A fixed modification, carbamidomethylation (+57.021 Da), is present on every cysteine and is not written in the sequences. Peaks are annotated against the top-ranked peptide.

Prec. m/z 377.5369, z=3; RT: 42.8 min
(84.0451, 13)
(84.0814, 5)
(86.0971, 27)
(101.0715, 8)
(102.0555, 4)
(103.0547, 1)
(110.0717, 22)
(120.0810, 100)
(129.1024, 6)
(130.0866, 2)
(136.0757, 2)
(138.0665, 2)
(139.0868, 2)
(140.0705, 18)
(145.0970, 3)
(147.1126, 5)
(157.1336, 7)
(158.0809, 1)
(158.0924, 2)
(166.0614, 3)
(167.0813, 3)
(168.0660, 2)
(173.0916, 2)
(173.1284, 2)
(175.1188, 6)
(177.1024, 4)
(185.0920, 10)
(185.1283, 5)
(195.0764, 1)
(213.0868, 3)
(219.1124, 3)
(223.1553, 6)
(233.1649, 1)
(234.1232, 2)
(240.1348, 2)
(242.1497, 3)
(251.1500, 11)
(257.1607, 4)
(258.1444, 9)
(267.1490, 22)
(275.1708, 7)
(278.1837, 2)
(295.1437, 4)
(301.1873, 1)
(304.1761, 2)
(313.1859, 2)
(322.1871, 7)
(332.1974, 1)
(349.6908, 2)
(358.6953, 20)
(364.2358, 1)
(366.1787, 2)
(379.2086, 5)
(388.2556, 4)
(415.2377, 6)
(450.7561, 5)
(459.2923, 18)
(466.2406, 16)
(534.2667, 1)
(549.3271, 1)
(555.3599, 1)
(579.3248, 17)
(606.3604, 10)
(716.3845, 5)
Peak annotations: {"y1 +R": 175.1188, "y2 +F": 322.1871, "y3 +G": 379.2086, "y4 +S": 466.2406, "y5 +L": 579.3248, "y6 +H": 716.3845, "y6++": 358.6953, "y7++ +L": 415.2377, "y8++ +A": 450.7561, "y1-NH3": 158.0924, "y2-H2O": 304.1761, "y6-H2O++": 349.6908, "b2-H2O": 213.0868, "b5-H2O": 534.2667, "a1": 102.0555, "TA-CO internal": 145.0970, "AL-CO internal": 157.1336, "TA internal": 173.0916, "AL internal": 185.1283, "LH-CO internal": 223.1553, "LSG-H2O internal": 240.1348, "LH internal": 251.1500, "LSG internal": 258.1444, "LHL internal": 364.2358, "immonium E-H2O": 84.0451, "immonium L/I": 86.0971, "immonium H": 110.0717, "immonium F": 120.0810}
Top candidate: ETALHLSGFR [high]
Calculated monoisotopic mass: 1129.5880 Da
Error: +0.8 ppm
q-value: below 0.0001
Species: Myxococcus xanthus

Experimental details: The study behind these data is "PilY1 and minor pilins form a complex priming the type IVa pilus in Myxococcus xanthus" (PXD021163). The sample originates from Myxococcus xanthus DK 1622. The sample: strain: DK1622 derivative. The peptides come from proteins digested with trypsin. Acquired on Q Exactive.